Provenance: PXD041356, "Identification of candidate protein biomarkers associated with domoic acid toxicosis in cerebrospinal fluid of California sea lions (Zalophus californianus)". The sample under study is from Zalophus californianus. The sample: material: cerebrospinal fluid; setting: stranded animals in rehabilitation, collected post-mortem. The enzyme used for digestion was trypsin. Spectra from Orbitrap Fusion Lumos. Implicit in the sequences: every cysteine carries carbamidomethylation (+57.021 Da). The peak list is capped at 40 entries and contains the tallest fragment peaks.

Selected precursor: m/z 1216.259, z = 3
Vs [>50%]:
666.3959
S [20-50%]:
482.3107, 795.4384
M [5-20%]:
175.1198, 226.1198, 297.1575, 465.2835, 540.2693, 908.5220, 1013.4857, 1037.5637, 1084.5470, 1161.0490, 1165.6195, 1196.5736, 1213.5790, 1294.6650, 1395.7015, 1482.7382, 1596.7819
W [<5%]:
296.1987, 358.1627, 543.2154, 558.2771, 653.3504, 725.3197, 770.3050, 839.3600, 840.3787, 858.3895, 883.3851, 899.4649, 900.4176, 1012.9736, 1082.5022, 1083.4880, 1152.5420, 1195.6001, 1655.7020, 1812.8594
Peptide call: LISIDELDNAELPQAPDSENSTEQELEPSPPLR
Match confidence: high, 99%
Modified residues: none
Chemical formula: C155H248N40O61
Explained intensity: 85%
Bond coverage: 17 of 32
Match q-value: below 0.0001
Protein match: Inositol 1,4,5-trisphosphate receptor (ITPR1, A0A6J2CFP8)
Position in protein: 1692-1724
Species: Zalophus californianus
Assignments: 666.3959 y6, 482.3107 y4, 795.4384 y7, 226.1198 internal PQ, 297.1575 internal PQA, 908.5220 y8, 1165.6195 y10, 1037.5637 y9, 1161.0490 y21^2, 1294.6650 y11, 1596.7819 y14, 1395.7015 y12, 465.2835 y4-NH3, 1084.5470 b10, 1482.7382 y13, 1213.5790 b11, 1196.5736 b11-NH3, 175.1198 y1, 653.3504 b6-H2O, 358.1627 internal IDE, 1012.9736 y18^2, 296.1987 b3-H2O, 899.4649 b8, 1195.6001 b11-H2O, 1152.5420 y21-NH3^2, 1812.8594 y16